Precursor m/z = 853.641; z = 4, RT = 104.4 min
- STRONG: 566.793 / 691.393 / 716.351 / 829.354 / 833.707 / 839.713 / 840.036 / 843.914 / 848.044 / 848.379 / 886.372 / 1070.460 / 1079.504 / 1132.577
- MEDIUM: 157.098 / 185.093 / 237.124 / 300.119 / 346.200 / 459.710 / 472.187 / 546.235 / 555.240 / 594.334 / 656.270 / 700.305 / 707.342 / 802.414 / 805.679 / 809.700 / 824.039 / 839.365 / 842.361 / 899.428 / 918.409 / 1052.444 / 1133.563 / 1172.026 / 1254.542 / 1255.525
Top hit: [+42.0106]-MERSPGEGPSPSPMDQPSAPSDPTDQPPAAHAK - 0.90
Mods: acetylation on the N-terminus
Elemental formula: C142H219N41O53S2
Calculated monoisotopic mass: 3410.5143 Da
Matched intensity: 68%
Cleavages seen: 11 of 32
Protein: Extended synaptotagmin-1 (ESYT1, Q9BSJ8)
Position in protein: 1-33
Taxon: Homo sapiens
Neutral mass: 3410.535 Da
Order taken from the database: M1-S4, P5-G6, P9-S10, P11-S12, P13-Q16, P17-A19, P20-D22, P23-Q26, P28-K33
Annotation:
594.334	y6
691.393	y7
346.200	y7^2+
1132.577	y11
566.793	y11^2+
716.351	y14^2+
843.914	y17^2+
1079.504	y21^2+
546.235	b4
700.305	b6
829.354	b7
886.372	b8
1070.460	b10
1254.542	b12
802.414	y8-NH3
707.342	y14-H2O^2+
899.428	y18-NH3^2+
1052.444	b10-H2O
157.098	internal SP-CO
185.093	internal SP
300.119	internal PSD
472.187	internal PMDQ
555.240	internal PSAPSD
656.270	internal PSPMDQ

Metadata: The sample was taken from Homo sapiens. Peptides were produced with trypsin as the protease. MS2 fragmentation method: HCD.